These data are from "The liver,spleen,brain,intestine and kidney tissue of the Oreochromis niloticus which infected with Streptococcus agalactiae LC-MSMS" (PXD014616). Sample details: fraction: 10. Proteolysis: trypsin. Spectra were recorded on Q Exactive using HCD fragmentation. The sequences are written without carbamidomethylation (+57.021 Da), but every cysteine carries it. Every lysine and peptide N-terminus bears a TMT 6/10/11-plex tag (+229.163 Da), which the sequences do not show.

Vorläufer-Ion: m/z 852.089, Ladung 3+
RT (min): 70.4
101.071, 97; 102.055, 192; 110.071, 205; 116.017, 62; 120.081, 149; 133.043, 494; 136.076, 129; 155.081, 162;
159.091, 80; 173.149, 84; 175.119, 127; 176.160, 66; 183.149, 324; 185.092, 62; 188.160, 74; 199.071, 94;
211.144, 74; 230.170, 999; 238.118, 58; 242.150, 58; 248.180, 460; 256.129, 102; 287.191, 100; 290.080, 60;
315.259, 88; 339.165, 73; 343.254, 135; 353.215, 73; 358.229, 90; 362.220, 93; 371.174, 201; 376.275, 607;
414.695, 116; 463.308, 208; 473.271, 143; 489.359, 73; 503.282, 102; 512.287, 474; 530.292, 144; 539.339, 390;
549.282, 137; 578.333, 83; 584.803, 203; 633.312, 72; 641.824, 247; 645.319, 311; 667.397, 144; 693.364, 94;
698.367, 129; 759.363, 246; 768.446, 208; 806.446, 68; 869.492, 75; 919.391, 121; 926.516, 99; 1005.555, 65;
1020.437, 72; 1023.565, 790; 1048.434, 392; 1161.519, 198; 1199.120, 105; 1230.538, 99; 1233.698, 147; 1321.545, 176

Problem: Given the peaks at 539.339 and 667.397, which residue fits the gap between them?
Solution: The observed gap, 128.058, agrees with the residue mass of glutamine (Q), 128.059.

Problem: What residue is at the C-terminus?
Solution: The residue is lysine (K).

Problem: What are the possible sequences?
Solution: GWGN(+0.98)NCELCPLPGTTQYK
P(correct): 98%

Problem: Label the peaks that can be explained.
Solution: [(101.071, "imm Q"), (102.055, "imm E"), (133.043, "imm C(cam)"), (136.076, "imm Y"), (155.081, "int(PG)"), (159.091, "imm W"), (183.149, "int(PL-CO)"), (211.144, "int(PL)"), (230.170, "cleaved tag"), (238.118, "int(PGT-H2O)"), (256.129, "int(PGT)"), (287.191, "b1"), (290.080, "int(CE)"), (371.174, "int(LCP)"), (376.275, "y1"), (473.271, "b2"), (503.282, "y7-H2O²⁺"), (512.287, "y7²⁺"), (530.292, "b3"), (539.339, "y2"), (645.319, "b4"), (667.397, "y3"), (759.363, "b5"), (768.446, "y4"), (869.492, "y5"), (919.391, "b6"), (926.516, "y6"), (1005.555, "y7-H2O"), (1020.437, "a7"), (1023.565, "y7"), (1048.434, "b7"), (1161.519, "b8"), (1233.698, "y9"), (1321.545, "b9")]

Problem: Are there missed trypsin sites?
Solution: No, none.

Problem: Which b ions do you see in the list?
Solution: b1, b2, b3, b4, b5, b6, b7, b8 and b9.

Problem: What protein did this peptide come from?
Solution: Fibrillin-1 (FBN1, A0A669B268), residues 2332 to 2349.